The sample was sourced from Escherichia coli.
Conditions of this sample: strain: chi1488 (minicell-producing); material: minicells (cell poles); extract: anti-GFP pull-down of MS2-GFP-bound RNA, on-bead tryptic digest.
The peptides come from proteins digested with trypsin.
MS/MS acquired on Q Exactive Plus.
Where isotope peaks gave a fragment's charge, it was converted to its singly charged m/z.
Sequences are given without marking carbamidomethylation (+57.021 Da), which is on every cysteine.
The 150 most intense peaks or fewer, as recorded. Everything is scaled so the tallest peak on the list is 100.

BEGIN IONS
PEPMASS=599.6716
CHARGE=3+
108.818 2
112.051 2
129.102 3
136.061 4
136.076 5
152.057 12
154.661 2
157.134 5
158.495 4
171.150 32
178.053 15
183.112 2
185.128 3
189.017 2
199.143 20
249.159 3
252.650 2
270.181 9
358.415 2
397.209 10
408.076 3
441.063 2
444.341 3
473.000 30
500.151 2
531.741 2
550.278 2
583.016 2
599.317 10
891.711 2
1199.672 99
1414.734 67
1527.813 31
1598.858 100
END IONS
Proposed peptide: VVALGSAAQDKGLQVGQR (0.60) or other (0.40)
Assignments:
* 1414.734 = y14
* 1527.813 = y15
* 1598.858 = y16
* 199.143 = b2
* 270.181 = b3
* 171.150 = a2
* 157.134 = internal-AL-CO
* 185.128 = internal-AL